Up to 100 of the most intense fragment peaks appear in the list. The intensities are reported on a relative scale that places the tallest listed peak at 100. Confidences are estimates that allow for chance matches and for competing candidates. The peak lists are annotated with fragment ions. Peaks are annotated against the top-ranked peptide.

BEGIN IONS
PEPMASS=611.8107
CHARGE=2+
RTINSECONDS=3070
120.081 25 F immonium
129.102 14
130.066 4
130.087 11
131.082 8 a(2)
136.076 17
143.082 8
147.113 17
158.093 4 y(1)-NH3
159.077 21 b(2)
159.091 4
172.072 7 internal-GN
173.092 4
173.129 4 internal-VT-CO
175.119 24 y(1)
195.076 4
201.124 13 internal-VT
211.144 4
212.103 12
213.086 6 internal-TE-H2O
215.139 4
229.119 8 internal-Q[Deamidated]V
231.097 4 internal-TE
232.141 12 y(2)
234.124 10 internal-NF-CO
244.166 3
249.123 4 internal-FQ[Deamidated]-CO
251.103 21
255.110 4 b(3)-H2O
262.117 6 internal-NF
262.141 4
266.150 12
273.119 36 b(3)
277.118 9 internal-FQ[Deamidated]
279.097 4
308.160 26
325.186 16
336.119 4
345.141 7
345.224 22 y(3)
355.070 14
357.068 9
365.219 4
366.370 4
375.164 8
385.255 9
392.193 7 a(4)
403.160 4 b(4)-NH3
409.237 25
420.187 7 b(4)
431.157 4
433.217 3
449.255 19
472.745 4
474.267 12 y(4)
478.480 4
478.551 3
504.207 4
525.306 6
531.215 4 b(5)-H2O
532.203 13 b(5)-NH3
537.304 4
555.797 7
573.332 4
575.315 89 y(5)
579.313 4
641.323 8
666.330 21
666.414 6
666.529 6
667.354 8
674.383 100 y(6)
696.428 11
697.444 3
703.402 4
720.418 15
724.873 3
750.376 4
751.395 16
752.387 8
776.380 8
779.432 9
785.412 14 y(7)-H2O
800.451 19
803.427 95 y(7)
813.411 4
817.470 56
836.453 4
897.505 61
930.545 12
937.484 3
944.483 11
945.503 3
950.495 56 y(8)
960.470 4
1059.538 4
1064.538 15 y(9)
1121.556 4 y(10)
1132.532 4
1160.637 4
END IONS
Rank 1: TGNFQ[Deamidated]VTELGR
Estimated confidence: 0.99
Chemical formula: C52H83N15O19
Theoretical neutral mass: 1221.5990 Da
From protein: U5 small nuclear ribonucleoprotein 200 kDa helicase (SNRNP200, O75643)
Residues: 976-986
Organism: Homo sapiens
Measured neutral mass: 1221.607 Da
Order not shown by the fragments: none

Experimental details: The sample was taken from Homo sapiens. Enzyme: trypsin. The experiment used HCD for fragmentation.